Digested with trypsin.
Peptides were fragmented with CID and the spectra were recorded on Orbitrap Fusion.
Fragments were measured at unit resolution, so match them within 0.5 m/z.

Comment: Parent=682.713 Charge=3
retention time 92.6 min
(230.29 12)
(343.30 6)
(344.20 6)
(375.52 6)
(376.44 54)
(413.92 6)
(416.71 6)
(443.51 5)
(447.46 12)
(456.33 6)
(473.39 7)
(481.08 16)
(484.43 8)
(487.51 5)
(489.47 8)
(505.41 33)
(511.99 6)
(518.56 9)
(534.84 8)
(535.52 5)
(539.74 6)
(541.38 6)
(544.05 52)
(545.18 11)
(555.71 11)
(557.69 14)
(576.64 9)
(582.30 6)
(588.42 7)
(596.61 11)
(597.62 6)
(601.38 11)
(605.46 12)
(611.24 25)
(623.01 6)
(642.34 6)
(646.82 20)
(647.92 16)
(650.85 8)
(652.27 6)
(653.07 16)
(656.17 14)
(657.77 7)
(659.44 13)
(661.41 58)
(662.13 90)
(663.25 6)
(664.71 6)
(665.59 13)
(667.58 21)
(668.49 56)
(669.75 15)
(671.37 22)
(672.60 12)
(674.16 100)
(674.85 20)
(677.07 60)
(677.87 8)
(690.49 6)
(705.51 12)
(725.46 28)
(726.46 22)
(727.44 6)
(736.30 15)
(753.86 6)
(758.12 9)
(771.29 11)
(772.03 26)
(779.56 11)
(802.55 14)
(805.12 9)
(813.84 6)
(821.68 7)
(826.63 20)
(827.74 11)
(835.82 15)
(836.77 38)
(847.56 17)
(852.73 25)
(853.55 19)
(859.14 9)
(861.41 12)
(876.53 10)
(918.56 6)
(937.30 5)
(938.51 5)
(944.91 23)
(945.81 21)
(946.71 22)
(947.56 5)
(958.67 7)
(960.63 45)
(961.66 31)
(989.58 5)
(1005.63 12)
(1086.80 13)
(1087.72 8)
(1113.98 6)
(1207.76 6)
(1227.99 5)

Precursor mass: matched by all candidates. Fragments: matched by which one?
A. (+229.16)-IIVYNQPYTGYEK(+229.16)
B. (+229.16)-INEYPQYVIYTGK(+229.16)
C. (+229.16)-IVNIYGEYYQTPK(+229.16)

Answer: A ((+229.16)-IIVYNQPYTGYEK(+229.16)). Matches among the b and y ions: 15 for A, 4 for B and 6 for C.

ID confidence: firm
Fragment ions: y1+ at 376.44 | y2+ at 505.41 | y3+ at 668.49 | y4+ at 725.46 | y5+ at 826.63 | y5++ at 413.92 | y6+ at 989.58 | y7++ at 544.05 | y12++ at 852.73 | b1+ at 343.30 | b2+ at 456.33 | b6+ at 960.63 | b6++ at 481.08 | b8++ at 611.24 | b9++ at 661.41 | parent-H2O+++ at 677.07 | y5+ 13C at 827.74 | b6+ 13C at 961.66